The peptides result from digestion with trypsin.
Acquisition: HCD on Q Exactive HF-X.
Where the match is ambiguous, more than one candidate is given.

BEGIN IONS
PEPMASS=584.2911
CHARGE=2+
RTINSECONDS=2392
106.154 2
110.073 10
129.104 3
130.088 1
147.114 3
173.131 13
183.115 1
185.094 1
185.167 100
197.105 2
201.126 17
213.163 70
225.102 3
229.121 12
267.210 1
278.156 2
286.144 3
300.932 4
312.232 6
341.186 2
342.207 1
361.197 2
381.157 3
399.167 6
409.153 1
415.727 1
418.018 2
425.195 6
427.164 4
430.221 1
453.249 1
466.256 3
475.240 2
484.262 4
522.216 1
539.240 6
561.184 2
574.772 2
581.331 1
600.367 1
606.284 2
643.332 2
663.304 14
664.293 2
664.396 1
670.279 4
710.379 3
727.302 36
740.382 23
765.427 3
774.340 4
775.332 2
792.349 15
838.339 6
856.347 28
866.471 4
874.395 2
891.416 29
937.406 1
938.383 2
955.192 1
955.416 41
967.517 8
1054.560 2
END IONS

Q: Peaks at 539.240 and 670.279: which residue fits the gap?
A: The step is 131.039; methionine (M) has residue mass 131.040 and matches it.

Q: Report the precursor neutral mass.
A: 1166.568 Da = 2 × (m/z − 1.00728).

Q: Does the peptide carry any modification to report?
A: Yes, the peptide has oxidation on M8.

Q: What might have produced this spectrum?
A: VIVEGMNM(ox)MK, 90%; VIVEGMNMM(ox)K, 5%

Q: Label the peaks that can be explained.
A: y1-H2O = 129.104, y1-NH3 = 130.088, y1 = 147.114, a2 = 185.167, int(VE-CO) = 201.126, b2 = 213.163, int(VE) = 229.121, y2 = 278.156, int(VEG) = 286.144, b3 = 312.232, int(IVE) = 342.207, y3-CH4SO = 361.197, y3 = 425.195, y4-CH4SO = 475.240, y4-NH3 = 522.216, y4 = 539.240, y5-CH4SO = 606.284, y6-CH4SO = 663.304, y5 = 670.279, y6 = 727.302, y7-CH4SO = 792.349, y7-H2O = 838.339, y7 = 856.347, y8-CH4SO = 891.416, y8-H2O = 937.406, y8-NH3 = 938.383, y8 = 955.416

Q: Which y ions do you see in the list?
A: y1, y2, y3, y4, y5, y6, y7 and y8.

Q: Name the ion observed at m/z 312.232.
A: That peak, m/z 312.232, is b3: the first 3 residues (VIV), charge 1+.